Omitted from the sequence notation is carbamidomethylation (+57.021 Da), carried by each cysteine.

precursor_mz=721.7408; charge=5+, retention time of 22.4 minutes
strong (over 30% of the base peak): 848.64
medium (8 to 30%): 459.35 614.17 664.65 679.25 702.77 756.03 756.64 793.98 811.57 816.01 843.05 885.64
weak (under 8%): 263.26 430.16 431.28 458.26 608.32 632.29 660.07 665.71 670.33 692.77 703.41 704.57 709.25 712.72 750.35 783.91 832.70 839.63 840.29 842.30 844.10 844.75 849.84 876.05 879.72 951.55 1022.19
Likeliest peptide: unassigned

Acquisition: The material is from Homo sapiens. Recorded for this sample: strain: HEK293T; material: Flag-immunopurified G6PD from cells; genotype: G6PD site-specific acetyl-lysine K95; extract: in-gel trypsin digest of G6PD band. Enzyme used for proteolysis: trypsin. Fragmentation was carried out by CID, with LTQ Orbitrap as the instrument. Expect fragment mass errors of up to 0.5 m/z.